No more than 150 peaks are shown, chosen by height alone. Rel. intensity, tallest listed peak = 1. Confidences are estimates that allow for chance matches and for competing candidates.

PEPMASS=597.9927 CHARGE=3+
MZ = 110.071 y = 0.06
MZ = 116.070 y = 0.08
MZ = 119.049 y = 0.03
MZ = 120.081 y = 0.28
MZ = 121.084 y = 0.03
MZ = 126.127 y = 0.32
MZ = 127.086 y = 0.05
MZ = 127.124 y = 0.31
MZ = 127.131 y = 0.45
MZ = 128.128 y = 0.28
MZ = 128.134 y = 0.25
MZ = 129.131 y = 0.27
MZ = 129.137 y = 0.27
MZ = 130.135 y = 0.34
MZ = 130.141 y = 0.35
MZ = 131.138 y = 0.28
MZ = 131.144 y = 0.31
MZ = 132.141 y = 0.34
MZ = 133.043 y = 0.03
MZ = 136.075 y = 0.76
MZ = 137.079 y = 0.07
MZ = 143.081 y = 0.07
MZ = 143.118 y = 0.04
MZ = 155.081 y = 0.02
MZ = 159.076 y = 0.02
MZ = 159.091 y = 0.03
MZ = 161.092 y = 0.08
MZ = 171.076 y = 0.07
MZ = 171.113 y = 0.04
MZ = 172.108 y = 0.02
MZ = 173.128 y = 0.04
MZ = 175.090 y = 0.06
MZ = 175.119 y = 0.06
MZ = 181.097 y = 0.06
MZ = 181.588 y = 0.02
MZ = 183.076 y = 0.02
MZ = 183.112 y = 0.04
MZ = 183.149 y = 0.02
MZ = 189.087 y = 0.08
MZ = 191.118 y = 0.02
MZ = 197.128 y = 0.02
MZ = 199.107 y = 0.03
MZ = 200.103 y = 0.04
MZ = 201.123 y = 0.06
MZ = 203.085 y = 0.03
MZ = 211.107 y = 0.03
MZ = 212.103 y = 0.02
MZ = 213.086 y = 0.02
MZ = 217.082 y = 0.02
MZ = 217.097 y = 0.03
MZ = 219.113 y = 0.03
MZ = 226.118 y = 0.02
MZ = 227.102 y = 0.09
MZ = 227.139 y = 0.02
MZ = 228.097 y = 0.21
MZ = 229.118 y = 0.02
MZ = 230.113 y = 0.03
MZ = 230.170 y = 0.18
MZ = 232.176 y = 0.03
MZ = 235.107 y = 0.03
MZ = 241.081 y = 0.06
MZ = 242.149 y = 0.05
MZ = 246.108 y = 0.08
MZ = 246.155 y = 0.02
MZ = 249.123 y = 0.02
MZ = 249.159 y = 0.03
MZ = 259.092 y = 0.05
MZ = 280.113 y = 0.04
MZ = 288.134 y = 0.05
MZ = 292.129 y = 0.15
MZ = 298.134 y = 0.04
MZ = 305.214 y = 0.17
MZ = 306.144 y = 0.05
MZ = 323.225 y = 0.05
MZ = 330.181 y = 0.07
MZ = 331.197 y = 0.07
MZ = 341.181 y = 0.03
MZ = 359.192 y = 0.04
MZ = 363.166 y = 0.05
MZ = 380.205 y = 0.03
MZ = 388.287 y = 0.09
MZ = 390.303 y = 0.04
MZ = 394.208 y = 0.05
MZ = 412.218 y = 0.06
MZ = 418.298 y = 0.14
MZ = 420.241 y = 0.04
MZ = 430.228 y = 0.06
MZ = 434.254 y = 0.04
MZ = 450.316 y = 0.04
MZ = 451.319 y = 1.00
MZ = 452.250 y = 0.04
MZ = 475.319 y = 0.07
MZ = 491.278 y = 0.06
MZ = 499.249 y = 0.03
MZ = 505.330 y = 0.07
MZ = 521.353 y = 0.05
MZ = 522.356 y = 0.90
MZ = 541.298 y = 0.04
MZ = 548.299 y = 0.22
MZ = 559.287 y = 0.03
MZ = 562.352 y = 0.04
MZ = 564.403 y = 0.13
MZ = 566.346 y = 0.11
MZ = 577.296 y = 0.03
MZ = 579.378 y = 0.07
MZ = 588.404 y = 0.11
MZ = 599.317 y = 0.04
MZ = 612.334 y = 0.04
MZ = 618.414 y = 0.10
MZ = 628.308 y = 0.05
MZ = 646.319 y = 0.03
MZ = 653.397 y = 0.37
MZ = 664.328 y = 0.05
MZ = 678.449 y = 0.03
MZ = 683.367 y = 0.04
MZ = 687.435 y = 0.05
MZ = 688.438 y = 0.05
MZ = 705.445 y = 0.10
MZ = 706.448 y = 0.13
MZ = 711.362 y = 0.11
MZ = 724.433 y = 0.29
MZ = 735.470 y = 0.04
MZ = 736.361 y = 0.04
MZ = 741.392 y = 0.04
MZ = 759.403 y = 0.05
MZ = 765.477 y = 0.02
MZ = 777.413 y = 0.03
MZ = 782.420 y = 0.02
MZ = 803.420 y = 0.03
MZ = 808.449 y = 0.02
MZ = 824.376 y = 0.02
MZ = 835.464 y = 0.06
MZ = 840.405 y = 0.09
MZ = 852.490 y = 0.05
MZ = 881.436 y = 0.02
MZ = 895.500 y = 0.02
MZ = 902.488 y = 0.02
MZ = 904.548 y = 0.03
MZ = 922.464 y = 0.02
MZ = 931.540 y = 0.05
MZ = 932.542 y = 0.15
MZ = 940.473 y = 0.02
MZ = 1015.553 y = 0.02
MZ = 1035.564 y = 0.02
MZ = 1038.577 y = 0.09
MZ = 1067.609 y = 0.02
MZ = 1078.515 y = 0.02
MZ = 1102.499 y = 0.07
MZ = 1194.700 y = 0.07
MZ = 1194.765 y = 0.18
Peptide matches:
- STGLAFSLYQAMAK(+304.21) (99%)
Molecular formula: C75[13C]7H131N17[15N]2O23S
Error: +0.1 ppm
Matched intensity: 67%
Bonds covered: 12 of 13
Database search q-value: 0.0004
Source protein: Serpin H1 (Serpinh1, P19324)
Residues: 46-59
Organism: Mus musculus
Neutral mass: 1790.956 Da
Order taken from the database: S1-T2
Assignments: 120.081 -> imm F, 121.084 -> imm F isotope, 126.127 -> reporter ion, 127.124 -> reporter ion, 127.131 -> reporter ion, 128.128 -> reporter ion, 128.134 -> reporter ion, 129.131 -> reporter ion, 129.137 -> reporter ion, 130.135 -> reporter ion, 130.141 -> reporter ion, 131.138 -> reporter ion, 131.144 -> reporter ion, 132.141 -> reporter ion, 136.075 -> imm Y, 137.079 -> imm Y isotope, 143.118 -> internal-GL-CO, 159.076 -> internal-TG, 161.092 -> a2, 171.076 -> b2-H2O, 171.113 -> internal-GL, 172.108 -> internal-QA-CO, 173.128 -> internal-SL-CO, 175.090 -> internal-AM-CO, 183.112 -> internal-SL-H2O, 189.087 -> b2, 191.118 -> internal-AF-CO, 200.103 -> internal-QA, 201.123 -> internal-SL, 203.085 -> internal-AM, 217.097 -> internal-FS-H2O, 219.113 -> internal-AF, 228.097 -> b3-H2O, 235.107 -> internal-FS, 242.149 -> internal-GLA, 246.108 -> b3, 288.134 -> internal-AFS-H2O, 292.129 -> internal-YQ, 305.214 -> whole tag, 306.144 -> internal-AFS, 331.197 -> a4, 341.181 -> b4-H2O, 359.192 -> b4, 363.166 -> internal-YQA, 412.218 -> b5-H2O, 430.228 -> b5, 451.319 -> y1, 505.330 -> y2-NH3, 522.356 -> y2, 559.287 -> b6-H2O, 577.296 -> b6, 646.319 -> b7-H2O, 653.397 -> y3, 664.328 -> b7, 724.433 -> y4, 759.403 -> b8-H2O, 777.413 -> b8, 835.464 -> y5-NH3, 852.490 -> y5, 922.464 -> b9-H2O, 940.473 -> b9, 1015.553 -> y6

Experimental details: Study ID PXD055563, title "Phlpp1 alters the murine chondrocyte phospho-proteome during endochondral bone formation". Organism(s): Mus musculus. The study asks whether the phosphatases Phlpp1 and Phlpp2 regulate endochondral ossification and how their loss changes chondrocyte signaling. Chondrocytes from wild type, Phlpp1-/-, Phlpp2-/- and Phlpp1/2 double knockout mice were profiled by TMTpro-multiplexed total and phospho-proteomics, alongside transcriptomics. Sample details: material: chondrocytes; extract: total protein (unenriched); fraction: 02. Protease used: trypsin. Source instrument: Orbitrap Fusion Lumos.